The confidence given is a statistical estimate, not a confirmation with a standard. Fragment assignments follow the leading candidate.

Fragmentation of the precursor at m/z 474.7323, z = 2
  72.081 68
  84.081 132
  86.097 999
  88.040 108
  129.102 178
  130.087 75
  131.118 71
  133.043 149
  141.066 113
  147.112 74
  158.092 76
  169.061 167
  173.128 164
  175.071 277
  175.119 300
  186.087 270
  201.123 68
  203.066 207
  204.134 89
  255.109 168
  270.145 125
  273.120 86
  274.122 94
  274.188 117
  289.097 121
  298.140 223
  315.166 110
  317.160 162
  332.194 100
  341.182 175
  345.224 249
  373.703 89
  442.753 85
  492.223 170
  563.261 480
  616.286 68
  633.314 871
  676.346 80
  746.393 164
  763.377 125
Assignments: y1 +R at 175.119, y2 +V at 274.188, y3 +A at 345.224, y5 +C[Carbamidomethyl]Q at 633.314, y5++ at 317.160, y6 +L at 746.393, y6++ at 373.703, b2 +DS at 203.066, y1-NH3 at 158.092, y5-NH3 at 616.286, b3-H2O at 298.140, a1 at 88.040, a2 at 175.071, int(SL-CO) at 173.128, int(SL) at 201.123, int(LC[Carbamidomethyl]) at 274.122, int(C[Carbamidomethyl]Q) at 289.097, imm(V) at 72.081, imm(L/I) at 86.097, imm(C(cam)) at 133.043
Ranking:
1. DSLC[Carbamidomethyl]QAVR (confident, 98%)
Modified residues: carbamidomethylation on C4; Chemical formula: C37H65N13O14S; Cleavages seen: 5 of 7; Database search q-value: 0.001; Protein: Ryanodine receptor 1 (Ryr1, E9PZQ0); Species: Mus musculus; Precursor neutral mass: 947.450 Da; Order not shown by the fragments: D1-S2, C4-Q5

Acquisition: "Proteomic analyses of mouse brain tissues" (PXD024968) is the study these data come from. organism=Mus musculus. Digestion enzyme: trypsin. Which instrument and fragmentation? Q Exactive HF and HCD.